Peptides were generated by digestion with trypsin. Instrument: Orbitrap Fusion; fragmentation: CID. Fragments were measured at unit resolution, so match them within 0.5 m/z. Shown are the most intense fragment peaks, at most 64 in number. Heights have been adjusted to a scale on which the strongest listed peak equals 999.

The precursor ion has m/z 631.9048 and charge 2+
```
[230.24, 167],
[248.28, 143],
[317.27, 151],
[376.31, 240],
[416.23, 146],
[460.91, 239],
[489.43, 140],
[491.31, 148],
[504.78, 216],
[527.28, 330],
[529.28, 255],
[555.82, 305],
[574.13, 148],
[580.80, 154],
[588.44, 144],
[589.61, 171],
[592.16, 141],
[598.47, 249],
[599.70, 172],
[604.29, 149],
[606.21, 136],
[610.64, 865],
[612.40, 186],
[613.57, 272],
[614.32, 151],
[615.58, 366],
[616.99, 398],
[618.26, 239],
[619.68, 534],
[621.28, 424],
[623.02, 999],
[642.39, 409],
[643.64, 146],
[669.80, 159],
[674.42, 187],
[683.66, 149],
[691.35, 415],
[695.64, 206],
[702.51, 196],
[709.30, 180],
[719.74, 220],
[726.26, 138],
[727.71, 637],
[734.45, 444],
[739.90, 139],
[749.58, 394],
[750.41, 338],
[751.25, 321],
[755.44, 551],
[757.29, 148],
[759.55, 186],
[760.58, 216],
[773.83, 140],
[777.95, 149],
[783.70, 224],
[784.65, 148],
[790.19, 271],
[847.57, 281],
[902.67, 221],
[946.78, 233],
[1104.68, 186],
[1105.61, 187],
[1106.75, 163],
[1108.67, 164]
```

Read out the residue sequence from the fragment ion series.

The precursor has m/z 631.9048 and charge 2+, which gives a neutral mass of 1261.795 Da.

For the y series, read from the C-terminus and start from water plus a proton (19.018):
y? 621.28: +602.26 = residues not identified by this step
y? 734.45: +113.17 = L/I
y? 847.57: +113.12 = L/I
Gap from the last y ion to MH+: 415.23 = a gap consistent with W, or A + D, or E + G, or S + V, after taking off the terminal +229.16

Reading the b ions from the N-terminus, with a proton (1.007) as the start:
b1 317.27: +316.26 = S with the terminal +229.16
b2 416.23: +98.96 = V
b3 529.28: +113.05 = L/I
b4 642.39: +113.11 = L/I
b5 755.44: +113.05 = L/I
b6 902.67: +147.23 = F
The last b ion falls 342.12 short of MH+ minus water, which corresponds to a gap consistent with R + W

Sequence with mass gaps: [TMT6plex]-SVLLLF(342.12 Da). L stands for leucine or isoleucine, which have the same mass.

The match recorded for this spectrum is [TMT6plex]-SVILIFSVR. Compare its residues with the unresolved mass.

Gap 342.12 -> SVR (342.202)
Its calculated mass is 1261.796 Da, and the precursor gives 1261.795.

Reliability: 0.99
Peak labels: 317.27 -> b1 | 416.23 -> b2 | 529.28 -> b3 | 604.29 -> y5-NH3 | 621.28 -> y5 | 623.02 -> precursor-H2O^2 | 642.39 -> b4 | 734.45 -> y6 | 755.44 -> b5 | 847.57 -> y7 | 902.67 -> b6